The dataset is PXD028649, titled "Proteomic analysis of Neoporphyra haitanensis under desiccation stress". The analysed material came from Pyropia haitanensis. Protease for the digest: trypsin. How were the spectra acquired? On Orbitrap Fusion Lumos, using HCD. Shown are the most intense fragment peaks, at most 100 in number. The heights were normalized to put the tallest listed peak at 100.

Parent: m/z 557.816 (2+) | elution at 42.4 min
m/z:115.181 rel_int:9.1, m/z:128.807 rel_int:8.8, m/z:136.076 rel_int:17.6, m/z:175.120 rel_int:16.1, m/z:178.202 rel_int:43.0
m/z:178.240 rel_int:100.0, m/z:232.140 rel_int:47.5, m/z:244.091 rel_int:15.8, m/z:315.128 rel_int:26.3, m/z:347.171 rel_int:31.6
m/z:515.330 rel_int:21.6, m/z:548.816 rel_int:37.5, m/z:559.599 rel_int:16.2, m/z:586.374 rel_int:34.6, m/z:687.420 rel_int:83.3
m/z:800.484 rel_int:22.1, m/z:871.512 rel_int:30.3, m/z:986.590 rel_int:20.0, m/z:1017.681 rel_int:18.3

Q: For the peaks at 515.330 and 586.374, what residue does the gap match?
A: That is a gap of 71.044, so it matches alanine (A) (residue mass 71.037).

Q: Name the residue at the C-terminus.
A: Residue: arginine (R).

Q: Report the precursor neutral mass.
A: M = (m/z − 1.00728) × 2 = 1113.617 Da.

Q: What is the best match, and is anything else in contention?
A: QDAITAILNR, 99%

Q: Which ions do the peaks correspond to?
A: 175.120 -> y1; 244.091 -> b2; 315.128 -> b3; 515.330 -> y4; 548.816 -> precursor-18^2; 586.374 -> y5; 687.420 -> y6; 800.484 -> y7